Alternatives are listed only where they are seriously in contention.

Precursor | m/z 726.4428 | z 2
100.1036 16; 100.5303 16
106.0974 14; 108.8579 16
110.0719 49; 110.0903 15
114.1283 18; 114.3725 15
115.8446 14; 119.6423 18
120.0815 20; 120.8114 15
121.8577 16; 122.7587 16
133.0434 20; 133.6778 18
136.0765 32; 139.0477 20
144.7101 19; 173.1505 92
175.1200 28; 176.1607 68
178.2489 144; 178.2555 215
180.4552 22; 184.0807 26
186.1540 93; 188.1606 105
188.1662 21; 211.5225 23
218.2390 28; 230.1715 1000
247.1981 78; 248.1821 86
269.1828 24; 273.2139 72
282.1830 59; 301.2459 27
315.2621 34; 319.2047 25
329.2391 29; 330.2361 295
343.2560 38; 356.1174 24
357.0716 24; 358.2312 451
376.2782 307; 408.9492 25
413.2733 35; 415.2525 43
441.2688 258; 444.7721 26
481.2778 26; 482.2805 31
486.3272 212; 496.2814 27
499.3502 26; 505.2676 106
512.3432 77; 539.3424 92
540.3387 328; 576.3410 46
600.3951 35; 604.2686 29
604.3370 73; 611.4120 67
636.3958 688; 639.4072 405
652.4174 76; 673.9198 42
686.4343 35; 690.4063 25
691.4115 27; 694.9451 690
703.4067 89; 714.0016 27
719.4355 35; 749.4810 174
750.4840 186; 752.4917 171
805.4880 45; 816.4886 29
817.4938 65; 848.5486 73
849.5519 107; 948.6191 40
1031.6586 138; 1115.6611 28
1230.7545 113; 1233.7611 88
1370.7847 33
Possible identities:
- [TMT6plex]-QM[Oxidation]VVLPYK[TMT6plex] [0.99]
PTMs: a TMT 6/10/11-plex tag on the N-terminus, oxidation on M2 and a TMT 6/10/11-plex tag on K8; Explained intensity: 52%; Protein: Glucose-6-phosphate isomerase (pgi, B8G1G1); Protein positions: 299-306; Protein's organism: Desulfitobacterium hafniense; Observed mass: 1450.871 Da; Order taken from the database: none
Annotation: imm(Y) = 136.0765; whole tag = 230.1715; a1 = 330.2361; b1 = 358.2312; y1 = 376.2782; b2-64 = 441.2688; b2 = 505.2676; y2 = 539.3424; b3-64 = 540.3387; a3 = 576.3410; b3 = 604.3370; y3 = 636.3958; b4-64 = 639.4072; b4 = 703.4067; y4 = 749.4810; b5-64 = 752.4917; b5 = 816.4886; y5 = 848.5486

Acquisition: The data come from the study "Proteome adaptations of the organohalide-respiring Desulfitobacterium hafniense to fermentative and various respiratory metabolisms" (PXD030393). The sample comes from Desulfitobacterium hafniense DCB-2. Recorded for this sample: strain: DCB-2; material: cells; extract: OFF-Gel peptide fraction; fraction: 12. The digest was prepared with trypsin. Recorded with HCD fragmentation (instrument: Orbitrap Fusion Lumos).